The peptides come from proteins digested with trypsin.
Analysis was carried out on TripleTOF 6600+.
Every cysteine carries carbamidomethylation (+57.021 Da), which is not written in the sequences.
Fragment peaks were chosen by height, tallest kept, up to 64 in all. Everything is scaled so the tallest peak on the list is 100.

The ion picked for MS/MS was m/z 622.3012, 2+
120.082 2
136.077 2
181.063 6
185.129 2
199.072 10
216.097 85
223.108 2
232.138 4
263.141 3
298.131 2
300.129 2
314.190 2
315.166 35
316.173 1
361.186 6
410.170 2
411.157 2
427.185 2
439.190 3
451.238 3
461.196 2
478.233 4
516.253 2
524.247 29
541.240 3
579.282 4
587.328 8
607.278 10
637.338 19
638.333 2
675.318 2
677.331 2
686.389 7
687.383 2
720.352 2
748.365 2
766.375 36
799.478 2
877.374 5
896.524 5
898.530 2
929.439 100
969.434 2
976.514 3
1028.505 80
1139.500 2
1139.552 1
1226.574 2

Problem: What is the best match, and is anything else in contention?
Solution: SQVYEIYEGR
Estimated confidence: 0.99

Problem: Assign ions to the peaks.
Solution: 136.077 imm Y | 199.072 b2-17 | 216.097 b2 | 232.138 y2 | 263.141 VY internal | 315.166 b3 | 361.186 y3 | 461.196 b4-17 | 478.233 b4 | 524.247 y4 | 579.282 a5 | 607.278 b5 | 637.338 y5 | 720.352 b6 | 748.365 y6-18 | 766.375 y6 | 929.439 y7 | 1028.505 y8 | 1139.552 y9-17

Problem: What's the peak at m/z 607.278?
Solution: At m/z 607.278 the ion is b5, which denotes the first 5 residues (SQVYE), charge 1+.

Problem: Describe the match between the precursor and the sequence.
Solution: The expected m/z is 622.3013, making the error -0.2 ppm.